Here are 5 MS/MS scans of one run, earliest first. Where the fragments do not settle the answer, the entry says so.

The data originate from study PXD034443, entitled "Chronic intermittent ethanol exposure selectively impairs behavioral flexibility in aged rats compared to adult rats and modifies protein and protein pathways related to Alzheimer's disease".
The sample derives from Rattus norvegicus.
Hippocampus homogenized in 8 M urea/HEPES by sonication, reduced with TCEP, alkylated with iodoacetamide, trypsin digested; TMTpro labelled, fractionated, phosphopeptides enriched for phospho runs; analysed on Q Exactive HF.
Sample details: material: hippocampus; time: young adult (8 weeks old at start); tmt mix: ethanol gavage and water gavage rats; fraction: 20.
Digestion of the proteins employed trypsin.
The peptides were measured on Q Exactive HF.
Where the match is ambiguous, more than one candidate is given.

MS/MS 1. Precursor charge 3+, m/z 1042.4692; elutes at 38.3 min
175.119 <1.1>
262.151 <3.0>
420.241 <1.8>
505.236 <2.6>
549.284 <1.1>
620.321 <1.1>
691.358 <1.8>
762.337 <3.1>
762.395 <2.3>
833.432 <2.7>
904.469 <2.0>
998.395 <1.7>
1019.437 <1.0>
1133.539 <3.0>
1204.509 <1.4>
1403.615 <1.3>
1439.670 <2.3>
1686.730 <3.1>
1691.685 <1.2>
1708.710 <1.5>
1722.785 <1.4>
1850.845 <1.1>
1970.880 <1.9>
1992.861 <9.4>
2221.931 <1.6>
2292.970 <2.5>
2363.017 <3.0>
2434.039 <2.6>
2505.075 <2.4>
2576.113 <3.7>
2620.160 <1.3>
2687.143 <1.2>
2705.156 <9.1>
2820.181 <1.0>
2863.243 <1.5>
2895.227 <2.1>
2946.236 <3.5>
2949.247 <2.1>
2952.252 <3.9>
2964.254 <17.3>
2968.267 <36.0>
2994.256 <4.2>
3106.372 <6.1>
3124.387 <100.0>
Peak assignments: {"y1": 175.119, "y2": 262.151, "y5": 505.236, "y8": 762.337, "y11": 1019.437, "y14": 1204.509, "y16": 1403.615, "y19": 1686.730, "y23": 1970.880, "y26": 2221.931, "y27": 2292.970, "b1": 420.241, "b2": 549.284, "b3": 620.321, "b4": 691.358, "b5": 762.395, "b6": 833.432, "b7": 904.469, "b14": 1439.670, "b17": 1722.785, "b18": 1850.845}
Top candidate: [+304.2071]-DEAAAAAGGDAAAAPGEQAGGAGAEGAEGGESR plus a sodium ion in place of a proton (+21.982 Da), site not determined (90%)

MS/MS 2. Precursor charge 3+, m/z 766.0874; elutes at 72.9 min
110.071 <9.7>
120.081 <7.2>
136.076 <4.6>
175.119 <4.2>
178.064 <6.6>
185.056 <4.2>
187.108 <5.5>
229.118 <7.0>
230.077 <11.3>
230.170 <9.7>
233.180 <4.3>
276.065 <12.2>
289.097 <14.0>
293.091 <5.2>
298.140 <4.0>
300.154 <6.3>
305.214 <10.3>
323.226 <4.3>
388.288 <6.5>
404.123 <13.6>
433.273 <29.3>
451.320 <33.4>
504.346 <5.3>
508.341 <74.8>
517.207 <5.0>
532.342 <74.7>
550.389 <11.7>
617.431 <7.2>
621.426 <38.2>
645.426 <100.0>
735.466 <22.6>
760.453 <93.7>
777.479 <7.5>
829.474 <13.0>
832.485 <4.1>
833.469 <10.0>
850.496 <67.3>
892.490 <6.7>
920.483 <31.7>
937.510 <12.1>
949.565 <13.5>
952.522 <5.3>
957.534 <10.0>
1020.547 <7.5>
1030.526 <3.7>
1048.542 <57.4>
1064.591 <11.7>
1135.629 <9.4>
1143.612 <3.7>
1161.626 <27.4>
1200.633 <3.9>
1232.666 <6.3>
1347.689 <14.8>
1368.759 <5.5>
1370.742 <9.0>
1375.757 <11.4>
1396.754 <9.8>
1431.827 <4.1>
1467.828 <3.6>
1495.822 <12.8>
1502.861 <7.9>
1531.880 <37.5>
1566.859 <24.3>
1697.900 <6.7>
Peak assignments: {"y1": 451.320, "y2": 508.341, "y3": 621.426, "y4": 735.466, "y5": 850.496, "y6": 949.565, "y7": 1064.591, "y8": 1135.629, "b1": 433.273, "b2": 532.342, "b3": 645.426, "b4": 760.453, "b5": 920.483, "b6": 1048.542, "b7": 1161.626, "b8": 1232.666, "b9": 1347.689, "y5-NH3": 833.469, "b6-H2O": 1030.526, "b7-H2O": 1143.612, "a2": 504.346, "a3": 617.431, "a5": 892.490, "a6": 1020.547, "int. ID": 229.118, "int. N[+0.9840]N": 230.077, "int. DC[+57.0215]": 276.065, "int. C[+57.0215]Q": 289.097, "int. LAD": 300.154, "int. DC[+57.0215]Q": 404.123, "int. IDC[+57.0215]Q": 517.207, "cleaved tag": 305.214}
Top candidate: [+304.2071]-QVIDC[+57.0215]QLADVN[+0.9840]NLGK[+304.2071] (95%)

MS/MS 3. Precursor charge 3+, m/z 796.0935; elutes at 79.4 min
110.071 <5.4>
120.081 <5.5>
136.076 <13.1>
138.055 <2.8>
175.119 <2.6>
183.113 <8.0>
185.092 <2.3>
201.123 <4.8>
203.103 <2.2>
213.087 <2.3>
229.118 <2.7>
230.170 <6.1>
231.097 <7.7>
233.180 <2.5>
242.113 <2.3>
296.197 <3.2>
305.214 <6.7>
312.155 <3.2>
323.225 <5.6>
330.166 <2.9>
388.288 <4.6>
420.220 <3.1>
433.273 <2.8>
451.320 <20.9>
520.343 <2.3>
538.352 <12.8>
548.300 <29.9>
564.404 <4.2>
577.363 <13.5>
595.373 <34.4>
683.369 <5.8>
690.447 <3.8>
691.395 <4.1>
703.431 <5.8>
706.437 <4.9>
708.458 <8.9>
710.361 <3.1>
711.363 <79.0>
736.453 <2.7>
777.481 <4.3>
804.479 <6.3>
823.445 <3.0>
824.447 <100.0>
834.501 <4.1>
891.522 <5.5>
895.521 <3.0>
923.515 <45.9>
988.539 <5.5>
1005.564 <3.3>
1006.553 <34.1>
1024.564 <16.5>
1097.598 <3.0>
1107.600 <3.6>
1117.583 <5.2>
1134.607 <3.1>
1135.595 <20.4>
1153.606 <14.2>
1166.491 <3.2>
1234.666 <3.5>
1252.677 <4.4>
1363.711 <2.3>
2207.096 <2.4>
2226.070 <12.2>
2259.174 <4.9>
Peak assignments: {"y1": 451.320, "y2": 538.352, "y3": 595.373, "y4": 708.458, "y5": 777.481, "y6": 834.501, "y7": 891.522, "y8": 1005.564, "y9": 1134.607, "b2": 433.273, "b3": 548.300, "b4": 711.363, "b5": 824.447, "b6": 923.515, "b7": 1024.564, "b8": 1153.606, "b9": 1252.677, "y2-H2O": 520.343, "y3-H2O": 577.363, "y4-H2O": 690.447, "y8-NH3": 988.539, "y9-NH3": 1117.583, "b7-H2O": 1006.553, "b8-H2O": 1135.595, "b9-H2O": 1234.666, "b10-H2O": 1363.711, "a4": 683.369, "a6": 895.521, "int. S[-18.0106]L": 183.113, "int. VT": 201.123, "int. TE-CO": 203.103, "int. TE-H2O": 213.087, "int. EV": 229.118, "int. TE": 231.097, "int. VTE-H2O": 312.155, "int. VTE": 330.166, "Y immonium": 136.076, "cleaved tag": 305.214}
Top candidate: [+304.2071]-GADYLVTEVENGGS[-18.0106]LGSK[+304.2071] (90%)

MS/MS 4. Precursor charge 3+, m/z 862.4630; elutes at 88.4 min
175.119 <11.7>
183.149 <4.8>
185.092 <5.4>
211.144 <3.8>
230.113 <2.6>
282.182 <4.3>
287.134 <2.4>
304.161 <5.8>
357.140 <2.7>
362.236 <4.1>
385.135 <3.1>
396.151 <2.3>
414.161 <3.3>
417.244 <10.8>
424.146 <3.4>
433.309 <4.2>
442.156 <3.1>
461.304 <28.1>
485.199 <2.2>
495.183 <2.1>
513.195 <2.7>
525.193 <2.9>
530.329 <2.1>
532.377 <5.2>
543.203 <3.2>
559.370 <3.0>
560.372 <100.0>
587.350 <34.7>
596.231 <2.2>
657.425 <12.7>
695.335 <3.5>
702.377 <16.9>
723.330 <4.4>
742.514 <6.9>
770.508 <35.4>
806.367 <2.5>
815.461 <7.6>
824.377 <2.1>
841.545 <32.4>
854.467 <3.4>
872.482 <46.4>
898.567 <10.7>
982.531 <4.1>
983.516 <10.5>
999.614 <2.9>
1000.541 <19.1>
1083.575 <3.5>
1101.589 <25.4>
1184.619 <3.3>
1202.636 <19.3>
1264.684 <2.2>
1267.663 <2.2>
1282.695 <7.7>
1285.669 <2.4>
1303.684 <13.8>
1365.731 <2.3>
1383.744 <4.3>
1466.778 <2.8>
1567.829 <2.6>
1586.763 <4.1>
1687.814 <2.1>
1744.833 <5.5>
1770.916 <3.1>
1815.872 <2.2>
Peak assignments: {"y1": 175.119, "y2": 304.161, "y3": 417.244, "y4": 530.329, "y5": 587.350, "y6": 702.377, "y7": 815.461, "y8": 872.482, "y9": 1000.541, "y10": 1101.589, "y11": 1202.636, "y12": 1303.684, "y15": 1586.763, "y16": 1687.814, "y17": 1744.833, "y18": 1815.872, "b1": 362.236, "b2": 461.304, "b3": 560.372, "b4": 657.425, "b5": 770.508, "b6": 841.545, "b7": 898.567, "b8": 999.614, "b11": 1282.695, "b12": 1383.744, "b16": 1770.916, "y2-NH3": 287.134, "y8-H2O": 854.467, "y9-H2O": 982.531, "y9-NH3": 983.516, "y10-H2O": 1083.575, "y11-H2O": 1184.619, "y12-H2O": 1285.669, "b11-H2O": 1264.684, "b12-H2O": 1365.731, "b13-H2O": 1466.778, "b14-H2O": 1567.829, "a2": 433.309, "a3": 532.377, "a5": 742.514, "int. PL-CO": 183.149, "int. PL": 211.144, "int. TQ": 230.113, "int. PLA": 282.182, "int. TD[-18.0106]GE": 385.135}
Top candidate: [+304.2071]-GVVPLAGTD[-18.0106]GETTTQGLDGLLER (45%) or [+304.2071]-GVVPLAGTDGE[-18.0106]TTTQGLDGLLER (40%)
Localization is not certain.

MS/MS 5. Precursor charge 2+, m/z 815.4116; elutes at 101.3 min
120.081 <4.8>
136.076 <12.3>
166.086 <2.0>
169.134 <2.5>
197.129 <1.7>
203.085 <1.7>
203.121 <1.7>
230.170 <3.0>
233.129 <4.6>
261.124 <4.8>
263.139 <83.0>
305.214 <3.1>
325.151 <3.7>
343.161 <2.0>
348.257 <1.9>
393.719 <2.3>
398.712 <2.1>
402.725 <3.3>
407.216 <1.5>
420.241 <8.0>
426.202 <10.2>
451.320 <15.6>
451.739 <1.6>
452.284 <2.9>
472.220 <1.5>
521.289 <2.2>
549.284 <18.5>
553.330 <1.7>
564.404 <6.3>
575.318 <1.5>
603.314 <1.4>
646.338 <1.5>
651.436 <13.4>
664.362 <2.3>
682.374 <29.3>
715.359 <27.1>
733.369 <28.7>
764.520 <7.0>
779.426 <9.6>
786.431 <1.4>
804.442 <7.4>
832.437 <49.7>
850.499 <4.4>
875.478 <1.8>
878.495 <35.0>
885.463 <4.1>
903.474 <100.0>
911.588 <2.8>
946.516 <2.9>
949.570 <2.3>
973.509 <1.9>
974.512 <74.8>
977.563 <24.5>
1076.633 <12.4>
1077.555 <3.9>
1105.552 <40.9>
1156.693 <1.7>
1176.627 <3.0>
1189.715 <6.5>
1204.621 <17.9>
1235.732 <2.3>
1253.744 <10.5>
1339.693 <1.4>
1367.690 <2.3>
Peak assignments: {"y1": 166.086, "y2": 263.139, "y3": 426.202, "b1": 420.241, "b2": 549.284, "b3": 646.338, "b4": 733.369, "b5": 832.437, "b6": 903.474, "b7": 974.512, "b8": 1105.552, "b9": 1204.621, "b10": 1367.690, "b4-H2O": 715.359, "b6-H2O": 885.463, "a2": 521.289, "a5": 804.442, "a6": 875.478, "a7": 946.516, "a8": 1077.555, "a9": 1176.627, "a10": 1339.693, "int. AM": 203.085, "int. YP-CO": 233.129, "int. YP": 261.124, "F immonium": 120.081, "Y immonium": 136.076, "cleaved tag": 305.214}
Top candidate: [+304.2071]-DEPSVAAMVYPF (99%)